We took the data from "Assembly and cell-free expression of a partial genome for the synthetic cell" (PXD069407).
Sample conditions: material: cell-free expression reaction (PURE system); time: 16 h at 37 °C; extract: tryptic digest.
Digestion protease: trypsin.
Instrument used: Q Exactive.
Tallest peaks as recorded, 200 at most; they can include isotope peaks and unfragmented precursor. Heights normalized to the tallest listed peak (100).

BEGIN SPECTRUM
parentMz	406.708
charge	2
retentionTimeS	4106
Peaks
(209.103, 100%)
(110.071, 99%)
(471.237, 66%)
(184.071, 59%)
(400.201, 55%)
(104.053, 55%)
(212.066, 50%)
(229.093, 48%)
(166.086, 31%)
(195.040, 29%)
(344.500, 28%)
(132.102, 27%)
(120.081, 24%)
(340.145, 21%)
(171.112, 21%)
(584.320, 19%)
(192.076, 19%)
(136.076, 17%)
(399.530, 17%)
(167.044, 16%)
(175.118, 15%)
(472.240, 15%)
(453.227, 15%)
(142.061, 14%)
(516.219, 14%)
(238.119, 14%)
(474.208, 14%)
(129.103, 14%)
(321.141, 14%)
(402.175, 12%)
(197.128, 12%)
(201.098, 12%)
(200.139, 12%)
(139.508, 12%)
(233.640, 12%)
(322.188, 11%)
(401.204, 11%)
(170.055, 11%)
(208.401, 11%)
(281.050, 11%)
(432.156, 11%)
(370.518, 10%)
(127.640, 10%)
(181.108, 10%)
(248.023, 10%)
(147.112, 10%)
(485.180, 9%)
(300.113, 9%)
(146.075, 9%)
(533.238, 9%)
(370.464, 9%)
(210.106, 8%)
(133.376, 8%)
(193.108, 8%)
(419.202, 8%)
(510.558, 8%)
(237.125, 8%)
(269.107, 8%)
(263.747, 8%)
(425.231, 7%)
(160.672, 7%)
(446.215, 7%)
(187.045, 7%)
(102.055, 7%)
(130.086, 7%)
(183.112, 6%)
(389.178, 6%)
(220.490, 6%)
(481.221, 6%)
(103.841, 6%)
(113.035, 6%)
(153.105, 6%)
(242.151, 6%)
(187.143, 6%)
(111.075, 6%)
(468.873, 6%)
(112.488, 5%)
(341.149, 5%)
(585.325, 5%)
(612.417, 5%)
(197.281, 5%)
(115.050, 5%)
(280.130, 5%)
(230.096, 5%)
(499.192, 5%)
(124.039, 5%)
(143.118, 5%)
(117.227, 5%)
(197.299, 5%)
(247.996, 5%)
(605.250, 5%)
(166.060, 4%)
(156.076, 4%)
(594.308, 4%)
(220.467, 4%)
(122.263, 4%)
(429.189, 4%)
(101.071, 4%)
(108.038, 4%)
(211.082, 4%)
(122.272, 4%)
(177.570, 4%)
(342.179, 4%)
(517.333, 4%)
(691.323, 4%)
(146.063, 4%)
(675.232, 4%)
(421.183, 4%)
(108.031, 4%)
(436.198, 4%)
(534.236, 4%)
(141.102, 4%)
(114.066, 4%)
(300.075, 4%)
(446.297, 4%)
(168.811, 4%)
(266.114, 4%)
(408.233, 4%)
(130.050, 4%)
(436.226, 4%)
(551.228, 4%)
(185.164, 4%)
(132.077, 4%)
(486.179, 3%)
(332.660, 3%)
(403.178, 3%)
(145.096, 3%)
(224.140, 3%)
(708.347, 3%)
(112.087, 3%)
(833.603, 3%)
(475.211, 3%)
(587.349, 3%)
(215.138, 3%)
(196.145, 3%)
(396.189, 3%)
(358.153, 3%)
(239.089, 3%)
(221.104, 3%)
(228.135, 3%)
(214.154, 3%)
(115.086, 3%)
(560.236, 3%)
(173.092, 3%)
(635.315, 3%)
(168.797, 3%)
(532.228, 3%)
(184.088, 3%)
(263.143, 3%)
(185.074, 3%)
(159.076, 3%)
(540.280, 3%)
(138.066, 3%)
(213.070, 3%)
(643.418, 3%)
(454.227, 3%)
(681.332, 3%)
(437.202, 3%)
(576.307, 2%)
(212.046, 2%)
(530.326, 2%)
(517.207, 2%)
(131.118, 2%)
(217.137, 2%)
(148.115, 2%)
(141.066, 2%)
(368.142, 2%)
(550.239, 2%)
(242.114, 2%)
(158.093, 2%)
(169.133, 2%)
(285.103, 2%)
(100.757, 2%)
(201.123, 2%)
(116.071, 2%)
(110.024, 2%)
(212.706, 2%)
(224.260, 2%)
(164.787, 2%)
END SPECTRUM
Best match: NNIAHML
Reliability: 0.80
Precursor neutral mass: 811.401 Da
Fragment assignments: 104.05: immonium M | 110.07: immonium H | 111.08: immonium H iso1 | 132.10: y1 | 201.10: a2 | 211.08: b2-H2O | 212.07: b2-NH3 | 213.07: b2-NH3 iso1 | 229.09: b2 | 230.10: b2 iso1 | 263.14: y2 | 322.19: IAH internal | 340.15: AHM internal | 341.15: AHM internal iso1 | 342.18: b3 | 396.19: b4-NH3 | 400.20: y3 | 401.20: y3 iso1 | 453.23: y4-H2O | 454.23: y4-H2O iso1 | 471.24: y4 | 472.24: y4 iso1 | 584.32: y5 | 585.33: y5 iso1 | 681.33: y6-NH3